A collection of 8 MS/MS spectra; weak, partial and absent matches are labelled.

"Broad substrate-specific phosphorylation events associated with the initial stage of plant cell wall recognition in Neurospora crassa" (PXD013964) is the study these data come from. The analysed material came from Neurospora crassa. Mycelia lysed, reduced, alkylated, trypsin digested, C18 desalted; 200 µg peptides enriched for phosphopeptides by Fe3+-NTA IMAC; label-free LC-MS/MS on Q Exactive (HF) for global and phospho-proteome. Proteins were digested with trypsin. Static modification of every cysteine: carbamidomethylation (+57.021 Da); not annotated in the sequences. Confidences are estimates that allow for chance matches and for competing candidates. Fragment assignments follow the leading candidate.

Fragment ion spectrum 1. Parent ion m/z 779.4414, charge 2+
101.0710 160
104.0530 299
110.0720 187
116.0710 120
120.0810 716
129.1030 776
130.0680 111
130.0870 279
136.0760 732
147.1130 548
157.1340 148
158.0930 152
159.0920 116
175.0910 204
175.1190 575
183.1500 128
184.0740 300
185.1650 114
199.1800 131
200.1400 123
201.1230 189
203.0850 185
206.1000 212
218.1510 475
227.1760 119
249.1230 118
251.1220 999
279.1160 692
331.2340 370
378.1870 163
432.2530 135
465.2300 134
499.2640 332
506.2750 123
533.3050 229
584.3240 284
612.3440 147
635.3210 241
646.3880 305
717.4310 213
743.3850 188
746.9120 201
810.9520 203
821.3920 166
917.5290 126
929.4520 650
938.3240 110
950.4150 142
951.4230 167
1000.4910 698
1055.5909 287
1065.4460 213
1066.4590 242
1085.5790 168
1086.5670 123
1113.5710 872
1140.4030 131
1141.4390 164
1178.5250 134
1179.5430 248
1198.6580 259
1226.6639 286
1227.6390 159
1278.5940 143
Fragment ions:
- 1113.5710: b10
- 129.1030: y1-H2O
- 1000.4910: b9
- 929.4520: b8
- 147.1130: y1
- 218.1510: y2
- 331.2340: y3
- 499.2640: b4
- 104.0530: imm(M)
- 1226.6639: b11
- 130.0870: y1-NH3
- 1198.6580: a11
- 201.1230: y2-NH3
- 743.3850: b6
- 1085.5790: a10
- 612.3440: b5
- 465.2300: b8 2+
- 200.1400: y2-H2O
Likeliest peptide: RLNDLMADALILAK selected as M+1
P(correct): 0.99
PTMs: none; Bonds covered: 9 of 13; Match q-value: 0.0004; Protein match: Glycylpeptide N-tetradecanoyltransferase (gtt-1, Q7S3C8); Precursor neutral mass: 1556.868 Da (M+1 peak)

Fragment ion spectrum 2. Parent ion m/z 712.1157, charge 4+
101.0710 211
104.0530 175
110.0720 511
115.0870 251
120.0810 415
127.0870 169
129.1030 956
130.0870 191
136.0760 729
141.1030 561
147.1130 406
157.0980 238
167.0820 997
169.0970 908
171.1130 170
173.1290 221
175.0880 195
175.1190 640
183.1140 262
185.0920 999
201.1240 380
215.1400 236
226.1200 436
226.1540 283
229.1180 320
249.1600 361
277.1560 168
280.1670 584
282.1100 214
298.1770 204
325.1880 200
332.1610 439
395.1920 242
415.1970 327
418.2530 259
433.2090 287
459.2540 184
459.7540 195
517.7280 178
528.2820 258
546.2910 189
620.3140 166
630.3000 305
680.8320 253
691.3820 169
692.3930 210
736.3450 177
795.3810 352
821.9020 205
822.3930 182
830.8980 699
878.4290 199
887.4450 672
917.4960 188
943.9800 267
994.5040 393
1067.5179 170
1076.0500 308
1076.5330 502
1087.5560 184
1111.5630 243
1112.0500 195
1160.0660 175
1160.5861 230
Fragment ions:
- 136.0760: imm(Y)
- 830.8980: y15 2+
- 887.4450: y16 2+
- 175.1190: y1
- 332.1610: int PAY
- 994.5040: y18 2+
- 201.1240: a2
- 795.3810: y14 2+
- 229.1180: b2
- 1076.0500: y19 2+
- 630.3000: y11 2+
- 433.2090: int PAYT
- 943.9800: y17 2+
- 418.2530: y3
- 680.8320: y12 2+
- 1111.5630: y20 2+
- 395.1920: b4-H2O
- 101.0710: imm(Q)
- 821.9020: y15-H2O 2+
- 298.1770: a3
- 878.4290: y16-H2O 2+
- 546.2910: int PAYTL
- 822.3930: y15-NH3 2+
- 517.7280: y9 2+
- 736.3450: y13-NH3 2+
- 1160.0660: y21 2+
- 1067.5179: y19-NH3 2+
- 620.3140: y5
Likeliest peptide: LDPSIPAYTLIATQTPKPSDDSDSRR selected as M+1
P(correct): 0.99
PTMs: none; Bonds covered: 15 of 25; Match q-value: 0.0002; Protein match: Mog1p/PsbP-like protein (NCU06875, Q7S3H8); Precursor neutral mass: 2844.434 Da (M+1 peak)

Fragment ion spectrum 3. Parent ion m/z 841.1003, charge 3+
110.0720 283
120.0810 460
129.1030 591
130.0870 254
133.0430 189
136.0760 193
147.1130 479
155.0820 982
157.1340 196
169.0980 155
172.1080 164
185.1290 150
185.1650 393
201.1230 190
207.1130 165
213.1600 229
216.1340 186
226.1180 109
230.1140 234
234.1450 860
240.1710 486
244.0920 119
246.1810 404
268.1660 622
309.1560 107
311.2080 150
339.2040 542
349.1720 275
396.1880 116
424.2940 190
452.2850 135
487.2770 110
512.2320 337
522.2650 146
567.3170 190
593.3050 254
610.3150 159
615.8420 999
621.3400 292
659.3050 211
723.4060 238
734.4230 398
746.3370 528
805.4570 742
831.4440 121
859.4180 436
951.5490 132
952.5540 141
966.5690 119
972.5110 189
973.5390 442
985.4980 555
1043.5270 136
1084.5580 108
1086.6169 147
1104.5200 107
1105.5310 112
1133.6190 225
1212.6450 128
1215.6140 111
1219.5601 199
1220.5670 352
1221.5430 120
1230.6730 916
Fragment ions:
- 615.8420: b13 2+
- 1230.6730: b13
- 234.1450: y2
- 805.4570: b8
- 129.1030: y1-H2O
- 746.3370: y6
- 147.1130: y1
- 120.0810: imm(F)
- 973.5390: b10
- 859.4180: y7
- 734.4230: b7
- 185.1650: a2
- 512.2320: y4
- 621.3400: b6
- 110.0720: imm(H)
- 349.1720: y3
- 130.0870: y1-NH3
- 213.1600: b2
- 659.3050: y5
- 157.1340: int LA-CO
- 136.0760: imm(Y)
- 201.1230: int LS
- 972.5110: y8
- 133.0430: imm(C(cam))
- 216.1340: y2-H2O
- 169.0980: int AP
- 185.1290: int LA
- 1086.6169: b11
- 522.2650: y9 2+
- 1043.5270: y9
- 831.4440: b17 2+
- 487.2770: b10 2+
Likeliest peptide: LVAAEHLAPALSGSCALLSFYDSK selected as M+1
P(correct): 0.99
PTMs: only the fixed ones; Bonds covered: 16 of 23; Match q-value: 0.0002; Protein match: Phophatase 2C family protein (NCU01767, F5HHC3); Precursor neutral mass: 2520.279 Da (M+1 peak)

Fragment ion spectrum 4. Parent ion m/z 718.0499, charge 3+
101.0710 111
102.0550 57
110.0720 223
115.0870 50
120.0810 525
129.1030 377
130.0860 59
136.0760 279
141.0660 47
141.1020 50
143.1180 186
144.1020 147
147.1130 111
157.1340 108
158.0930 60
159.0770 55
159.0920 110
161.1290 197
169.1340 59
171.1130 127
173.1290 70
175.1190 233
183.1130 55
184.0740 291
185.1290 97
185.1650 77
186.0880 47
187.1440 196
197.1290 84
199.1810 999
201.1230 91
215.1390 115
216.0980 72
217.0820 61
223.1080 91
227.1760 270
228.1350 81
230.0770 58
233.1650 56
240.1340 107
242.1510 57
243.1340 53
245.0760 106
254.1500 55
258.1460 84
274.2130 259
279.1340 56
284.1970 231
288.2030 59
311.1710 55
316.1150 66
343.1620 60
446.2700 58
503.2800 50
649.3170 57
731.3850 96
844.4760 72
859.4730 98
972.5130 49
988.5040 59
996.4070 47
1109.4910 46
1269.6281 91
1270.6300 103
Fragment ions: no ion series assigned
Likeliest peptide: not identified
Precursor neutral mass: 2151.128 Da

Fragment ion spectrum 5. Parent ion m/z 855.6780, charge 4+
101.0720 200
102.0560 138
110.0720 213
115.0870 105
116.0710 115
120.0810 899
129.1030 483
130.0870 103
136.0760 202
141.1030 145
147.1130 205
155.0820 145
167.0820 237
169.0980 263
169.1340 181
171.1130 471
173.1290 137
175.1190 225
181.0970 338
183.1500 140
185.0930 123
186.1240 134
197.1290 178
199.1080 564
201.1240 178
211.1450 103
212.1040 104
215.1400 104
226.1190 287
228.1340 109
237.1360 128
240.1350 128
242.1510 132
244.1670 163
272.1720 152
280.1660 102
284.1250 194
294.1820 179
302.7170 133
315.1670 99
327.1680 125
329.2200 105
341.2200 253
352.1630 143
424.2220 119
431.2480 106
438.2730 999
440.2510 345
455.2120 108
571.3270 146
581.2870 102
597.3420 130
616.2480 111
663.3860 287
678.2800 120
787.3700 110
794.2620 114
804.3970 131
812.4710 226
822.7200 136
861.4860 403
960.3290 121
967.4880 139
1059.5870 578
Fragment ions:
- 438.2730: y4
- 1059.5870: y10
- 129.1030: y1-H2O
- 171.1130: y3 2+
- 861.4860: y8
- 440.2510: int PTLQ
- 663.3860: y6
- 341.2200: y3
- 110.0720: imm(H)
- 147.1130: y1
- 101.0720: imm(Q)
- 244.1670: y2
- 327.1680: int QPT
- 424.2220: int QPTP
- 431.2480: y8 2+
- 130.0870: y1-NH3
- 315.1670: int SLN
Likeliest peptide: S[Phospho]SSDHSLPSIASLNVGSSLPTLQPTPTPQPPPK selected as M+2
P(correct): 0.40
Close rivals: SSSDHS[Phospho]LPSIASLNVGSSLPTLQPTPTPQPPPK selected as M+2 (0.15); S[Phospho]SSDHSLPSIASLN[Deamidated]VGSSLPTLQPTPTPQPPPK selected as M+1 (0.15); SS[Phospho]SDHSLPSIASLNVGSSLPTLQPTPTPQPPPK selected as M+2 (0.05)
Precursor neutral mass: 3418.683 Da (M+2 peak)

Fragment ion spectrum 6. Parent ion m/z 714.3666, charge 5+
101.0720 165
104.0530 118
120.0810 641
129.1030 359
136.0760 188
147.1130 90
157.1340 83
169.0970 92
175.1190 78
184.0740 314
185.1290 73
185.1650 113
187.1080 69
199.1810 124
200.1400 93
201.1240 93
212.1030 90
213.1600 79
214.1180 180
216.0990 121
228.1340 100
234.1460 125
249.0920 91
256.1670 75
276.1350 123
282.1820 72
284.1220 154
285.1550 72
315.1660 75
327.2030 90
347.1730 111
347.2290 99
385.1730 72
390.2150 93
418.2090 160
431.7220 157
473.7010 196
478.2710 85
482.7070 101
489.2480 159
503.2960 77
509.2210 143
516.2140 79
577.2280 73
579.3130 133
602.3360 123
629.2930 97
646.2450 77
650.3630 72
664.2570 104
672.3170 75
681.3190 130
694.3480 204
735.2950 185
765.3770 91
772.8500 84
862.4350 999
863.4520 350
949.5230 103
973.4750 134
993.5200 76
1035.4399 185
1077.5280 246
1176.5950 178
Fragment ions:
- 862.4350: y8
- 120.0810: imm(F)
- 129.1030: y1-H2O
- 1077.5280: y10
- 694.3480: y6
- 473.7010: b9-H2O 2+
- 735.2950: b7
- 1035.4399: b10
- 214.1180: int VN
- 1176.5950: y11
- 101.0720: imm(Q)
- 431.7220: y8 2+
- 284.1220: int PAD
- 509.2210: b10-H2O 2+
- 973.4750: y9-NH3
- 579.3130: y5
- 681.3190: b13 2+
- 234.1460: y2
- 276.1350: int AGF
- 216.0990: int SQ
- 104.0530: imm(M)
- 185.1650: int IV-CO
- 347.1730: a3
- 664.2570: b6
- 482.7070: b9 2+
- 228.1340: int NL
- 347.2290: y3
- 629.2930: int PADTML
- 201.1240: int LS
- 200.1400: int NL-CO
- 169.0970: int PA
- 765.3770: y7
- 327.2030: int VNL
- 147.1130: y1
- 478.2710: y4
- 772.8500: b16-H2O 2+
- 157.1340: int IA-CO
- 213.1600: int IV
- 516.2140: int PADTM
- 646.2450: b6-H2O
- 256.1670: int AAI
- 315.1660: int VSQ
- 672.3170: b13-H2O 2+
- 577.2280: b5
- 185.1290: int IA
- 385.1730: int PADT
- 285.1550: int AVN
- 187.1080: int VS
Likeliest peptide: KDMSDSAQTAVNLGSGLIAGFAAAIVSQPADTMLSK selected as M+2
P(correct): 0.85
PTMs: none; Bonds covered: 16 of 35; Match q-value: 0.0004; Protein match: Mitochondrial phosphate carrier protein (NCU05390, Q1K8S4); Precursor neutral mass: 3566.797 Da (M+2 peak)

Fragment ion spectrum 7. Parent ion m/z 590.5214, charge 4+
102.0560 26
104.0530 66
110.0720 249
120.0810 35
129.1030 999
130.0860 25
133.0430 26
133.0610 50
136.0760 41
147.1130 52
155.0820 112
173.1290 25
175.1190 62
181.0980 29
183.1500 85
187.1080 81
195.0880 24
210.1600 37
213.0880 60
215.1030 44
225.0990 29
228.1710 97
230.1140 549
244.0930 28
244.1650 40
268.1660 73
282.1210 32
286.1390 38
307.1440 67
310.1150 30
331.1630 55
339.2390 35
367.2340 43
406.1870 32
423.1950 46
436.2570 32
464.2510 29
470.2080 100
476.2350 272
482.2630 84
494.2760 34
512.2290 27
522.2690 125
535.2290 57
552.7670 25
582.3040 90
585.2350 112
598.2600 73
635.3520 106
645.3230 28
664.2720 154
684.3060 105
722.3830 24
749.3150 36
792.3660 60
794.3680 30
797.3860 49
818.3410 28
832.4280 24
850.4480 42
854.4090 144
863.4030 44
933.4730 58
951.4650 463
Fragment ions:
- 110.0720: imm(H)
- 664.2720: y5
- 104.0530: imm(M)
- 175.1190: y1
- 792.3660: y6
- 535.2290: y4
- 863.4030: y7
- 749.3150: y13 2+
- 120.0810: imm(F)
- 406.1870: y3
- 512.2290: b5
- 102.0560: imm(E)
- 133.0430: imm(C(cam))
- 552.7670: b11 2+
Likeliest peptide: MGSHVVLHGADFDEAKEECAR selected as M+1
P(correct): 0.90
PTMs: only the fixed ones; Bonds covered: 9 of 20; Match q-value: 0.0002; Protein match: Threonine dehydratase (NCU02450, V5IKK2); Precursor neutral mass: 2358.056 Da (M+1 peak)

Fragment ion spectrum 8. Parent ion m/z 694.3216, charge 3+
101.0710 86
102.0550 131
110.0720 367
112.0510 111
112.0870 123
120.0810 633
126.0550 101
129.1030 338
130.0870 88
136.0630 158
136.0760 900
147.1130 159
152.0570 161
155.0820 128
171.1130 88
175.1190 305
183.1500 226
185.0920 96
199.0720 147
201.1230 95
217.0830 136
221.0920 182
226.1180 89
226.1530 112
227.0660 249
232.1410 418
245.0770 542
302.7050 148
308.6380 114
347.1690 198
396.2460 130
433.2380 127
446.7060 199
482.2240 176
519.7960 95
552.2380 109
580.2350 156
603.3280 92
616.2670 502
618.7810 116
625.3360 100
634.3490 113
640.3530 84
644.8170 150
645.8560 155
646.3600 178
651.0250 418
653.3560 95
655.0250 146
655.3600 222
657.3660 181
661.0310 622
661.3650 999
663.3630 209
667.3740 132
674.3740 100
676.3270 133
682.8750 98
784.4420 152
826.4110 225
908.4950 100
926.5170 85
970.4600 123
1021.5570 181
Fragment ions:
- 120.0810: imm(F)
- 616.2670: y6
- 232.1410: y2
- 175.1190: y1
- 826.4110: y8
- 446.7060: b7 2+
- 347.1690: y3
- 482.2240: b8 2+
- 102.0550: imm(E)
- 396.2460: b3-H2O
- 433.2380: b8-H3PO4 2+
- 112.0870: imm(R-NH3)
- 970.4600: y10
- 618.7810: b11-H2O 2+
- 308.6380: y6 2+
Likeliest peptide: RRTT[Phospho]PAEAFGSPIPGDDGR selected as M+1
P(correct): 0.65
Close rivals: RRT[Phospho]TPAEAFGSPIPGDDGR selected as M+1 (0.25)
The peaks do not settle the modification site.
Protein match: Zn(2)-C6 fungal-type domain-containing protein (NCU04827, Q7S6K8); Precursor neutral mass: 2079.943 Da (M+1 peak)